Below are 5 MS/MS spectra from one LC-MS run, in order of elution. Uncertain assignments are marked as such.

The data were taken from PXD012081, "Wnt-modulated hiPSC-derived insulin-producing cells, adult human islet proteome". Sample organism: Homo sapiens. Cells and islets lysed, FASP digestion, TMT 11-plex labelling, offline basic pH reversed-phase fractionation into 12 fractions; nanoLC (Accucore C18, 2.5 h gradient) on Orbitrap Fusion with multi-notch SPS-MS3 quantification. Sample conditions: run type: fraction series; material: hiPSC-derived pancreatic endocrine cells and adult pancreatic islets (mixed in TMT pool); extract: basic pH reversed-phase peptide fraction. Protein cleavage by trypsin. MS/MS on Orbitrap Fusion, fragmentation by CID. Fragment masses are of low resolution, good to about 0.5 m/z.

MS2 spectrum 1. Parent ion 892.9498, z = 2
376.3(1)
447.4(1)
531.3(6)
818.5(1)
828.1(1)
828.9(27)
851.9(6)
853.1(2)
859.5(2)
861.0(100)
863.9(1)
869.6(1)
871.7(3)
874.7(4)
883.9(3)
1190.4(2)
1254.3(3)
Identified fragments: 376.3 [y1] | 859.5 [y6] | 531.3 [b3] | 883.9 [precursor-H2O²⁺]
Top hit: [+229.1629]-EGDTM[+15.9949]M[+15.9949]GQQVAK[+229.1629], probability 0.90
Chemical formula: C67[13C]8H127N17[15N]2O26S2; Calculated mass: 1783.8850 Da; Cleavages seen: 3 of 11; Measured neutral mass: 1783.885 Da

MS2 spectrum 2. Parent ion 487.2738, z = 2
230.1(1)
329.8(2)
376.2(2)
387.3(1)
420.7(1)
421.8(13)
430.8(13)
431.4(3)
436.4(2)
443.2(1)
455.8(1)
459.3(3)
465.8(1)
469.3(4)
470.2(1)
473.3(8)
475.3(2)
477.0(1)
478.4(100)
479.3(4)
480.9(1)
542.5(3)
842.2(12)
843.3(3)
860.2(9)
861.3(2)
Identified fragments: -
Top hit: no peptide assigned
Measured neutral mass: 972.533 Da

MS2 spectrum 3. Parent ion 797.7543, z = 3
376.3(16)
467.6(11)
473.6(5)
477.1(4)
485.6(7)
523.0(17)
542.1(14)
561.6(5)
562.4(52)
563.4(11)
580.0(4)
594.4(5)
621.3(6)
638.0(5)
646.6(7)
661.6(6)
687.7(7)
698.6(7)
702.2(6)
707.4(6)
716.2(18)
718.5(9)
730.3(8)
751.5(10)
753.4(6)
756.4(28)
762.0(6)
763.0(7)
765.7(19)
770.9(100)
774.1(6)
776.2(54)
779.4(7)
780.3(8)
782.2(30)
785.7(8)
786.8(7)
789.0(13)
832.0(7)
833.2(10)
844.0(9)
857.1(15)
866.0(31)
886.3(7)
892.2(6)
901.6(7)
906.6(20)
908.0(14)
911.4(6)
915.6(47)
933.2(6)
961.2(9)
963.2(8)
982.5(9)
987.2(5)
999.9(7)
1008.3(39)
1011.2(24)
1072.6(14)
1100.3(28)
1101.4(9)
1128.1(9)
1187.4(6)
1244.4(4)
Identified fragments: 376.3 [y1] | 562.4 [y2] | 661.6 [y3] | 718.5 [y4] | 646.6 [y9²⁺] | 753.4 [y11²⁺] | 716.2 [b11²⁺] | 866.0 [b14²⁺] | 915.6 [b15²⁺] | 1008.3 [b16²⁺] | 542.1 [b8-H2O²⁺] | 857.1 [b14-H2O²⁺] | 906.6 [b15-H2O²⁺] | 563.4 [y2+i]
Top hit: [+229.1629]-VSNNNQTISGWENGVWK[+229.1629], probability 0.99
Chemical formula: C100[13C]8H165N27[15N]2O32; Calculated mass: 2390.2385 Da; Cleavages seen: 7 of 16; Measured neutral mass: 2390.241 Da

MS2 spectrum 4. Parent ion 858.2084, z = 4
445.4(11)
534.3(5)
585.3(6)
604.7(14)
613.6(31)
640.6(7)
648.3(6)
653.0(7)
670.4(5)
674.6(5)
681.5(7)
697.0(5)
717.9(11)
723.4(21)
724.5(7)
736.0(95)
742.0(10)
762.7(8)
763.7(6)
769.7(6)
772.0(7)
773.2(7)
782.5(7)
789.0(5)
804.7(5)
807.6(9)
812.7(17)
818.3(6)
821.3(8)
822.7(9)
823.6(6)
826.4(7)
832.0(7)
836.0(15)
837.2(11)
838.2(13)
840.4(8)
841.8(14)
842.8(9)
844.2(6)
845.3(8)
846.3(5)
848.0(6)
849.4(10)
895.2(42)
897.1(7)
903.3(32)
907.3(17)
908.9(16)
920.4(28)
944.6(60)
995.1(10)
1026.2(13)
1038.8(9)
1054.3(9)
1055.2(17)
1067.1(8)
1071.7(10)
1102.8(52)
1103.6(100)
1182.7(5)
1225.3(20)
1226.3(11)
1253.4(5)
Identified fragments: 723.4 [y4] | 604.7 [y6²⁺] | 895.2 [y12²⁺] | 944.6 [y13²⁺] | 1026.2 [y14²⁺] | 1054.3 [y15²⁺] | 1103.6 [y16²⁺] | 736.0 [y16³⁺] | 841.8 [y19³⁺] | 648.3 [b4] | 907.3 [b7] | 1225.3 [b10] | 772.0 [b13²⁺] | 821.3 [b14²⁺] | 818.3 [b6-H2O] | 762.7 [b13-H2O²⁺] | 1067.1 [b8 or b19-H2O²⁺] | 724.5 [y4+i] | 1226.3 [b10+i]
Top hit: [+229.1629]-GDVM[+15.9949]STAC[+57.0215]GTPGYVAPEVLAQK[+229.1629]PYSK[+229.1629], probability 0.99
Chemical formula: C143[13C]12H248N33[15N]3O46S2; Calculated mass: 3428.7928 Da; Cleavages seen: 9 of 25; Measured neutral mass: 3428.804 Da

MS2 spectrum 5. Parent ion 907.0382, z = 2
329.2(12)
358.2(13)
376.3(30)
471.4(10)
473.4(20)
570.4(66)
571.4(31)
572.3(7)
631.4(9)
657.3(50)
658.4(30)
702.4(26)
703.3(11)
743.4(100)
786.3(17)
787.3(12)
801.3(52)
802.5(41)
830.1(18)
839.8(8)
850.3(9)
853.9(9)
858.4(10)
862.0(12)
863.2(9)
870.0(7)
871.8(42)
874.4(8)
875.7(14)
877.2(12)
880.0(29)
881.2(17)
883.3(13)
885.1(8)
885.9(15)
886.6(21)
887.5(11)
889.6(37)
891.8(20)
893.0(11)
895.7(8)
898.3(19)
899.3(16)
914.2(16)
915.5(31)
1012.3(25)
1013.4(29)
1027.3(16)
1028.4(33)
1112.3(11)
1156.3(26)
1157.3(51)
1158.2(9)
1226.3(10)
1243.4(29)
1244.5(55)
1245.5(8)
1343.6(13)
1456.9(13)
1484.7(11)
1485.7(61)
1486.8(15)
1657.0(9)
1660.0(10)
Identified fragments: 376.3 [y1] | 473.4 [y2] | 570.4 [y3] | 657.3 [y4] | 786.3 [y5] | 358.2 [b1] | 471.4 [b2] | 631.4 [b3] | 702.4 [b4] | 801.3 [b5] | 914.2 [b6] | 1156.3 [b8] | 1243.4 [b9] | 571.4 [y3+i] | 703.3 [b4+i]
Top hit: [+229.1629]-QIC[+57.0215]AVILESPPK[+229.1629], probability 0.99
Chemical formula: C76[13C]8H143N17[15N]2O22S; Calculated mass: 1812.0585 Da; Cleavages seen: 11 of 11; Measured neutral mass: 1812.062 Da